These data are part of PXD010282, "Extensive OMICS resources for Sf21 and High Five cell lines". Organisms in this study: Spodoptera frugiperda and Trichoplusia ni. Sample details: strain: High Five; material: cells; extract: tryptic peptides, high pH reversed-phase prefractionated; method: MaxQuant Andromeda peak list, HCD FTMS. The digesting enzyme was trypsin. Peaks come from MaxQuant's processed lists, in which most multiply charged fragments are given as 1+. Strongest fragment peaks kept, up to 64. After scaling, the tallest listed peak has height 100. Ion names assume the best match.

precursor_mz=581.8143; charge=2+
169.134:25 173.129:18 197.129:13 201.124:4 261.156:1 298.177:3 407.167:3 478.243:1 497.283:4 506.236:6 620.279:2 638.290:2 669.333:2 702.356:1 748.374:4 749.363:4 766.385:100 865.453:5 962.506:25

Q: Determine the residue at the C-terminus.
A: Residue: lysine (K).

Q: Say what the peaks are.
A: y2 (261.156); y4 (497.283); y6 (669.333); y7 (766.385); y8 (865.453); y9 (962.506); b2 (201.124); b3 (298.177); y7-18 (748.374); y7-17 (749.363); a2 (173.129); PV-28 internal (169.134); PV internal (197.129); PGDH internal (407.167); PGDHV internal (506.236); PGDHVN internal (620.279)

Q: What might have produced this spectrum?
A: SIPVPGDHVNK (very high, 99%)

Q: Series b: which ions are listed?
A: b2 and b3.

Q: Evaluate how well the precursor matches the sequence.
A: The deviation from the calculated m/z of 581.8144 is -0.2 ppm.

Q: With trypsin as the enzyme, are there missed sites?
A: None.